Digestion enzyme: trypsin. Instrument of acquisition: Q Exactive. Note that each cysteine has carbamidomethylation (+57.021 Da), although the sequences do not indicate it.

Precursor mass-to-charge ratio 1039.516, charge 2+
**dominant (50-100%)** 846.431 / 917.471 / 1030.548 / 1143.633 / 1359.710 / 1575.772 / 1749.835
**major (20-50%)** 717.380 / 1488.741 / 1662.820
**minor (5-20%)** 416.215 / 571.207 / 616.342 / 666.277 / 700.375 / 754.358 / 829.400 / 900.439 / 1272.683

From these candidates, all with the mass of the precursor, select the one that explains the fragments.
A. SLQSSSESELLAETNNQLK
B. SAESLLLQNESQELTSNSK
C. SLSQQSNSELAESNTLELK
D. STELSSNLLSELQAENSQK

A. How many b and y ions does each candidate match? 13 for A, 0 for B, 2 for C and 2 for D.

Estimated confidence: confident
Identified fragments: b4 = 416.215, y5 = 616.342, y6-NH3 = 700.375, y6 = 717.380, y7-NH3 = 829.400, y7 = 846.431, y8-NH3 = 900.439, y8 = 917.471, y9 = 1030.548, y10 = 1143.633, y11 = 1272.683, y12 = 1359.710, y13 = 1488.741, y14 = 1575.772, y15 = 1662.820, y16 = 1749.835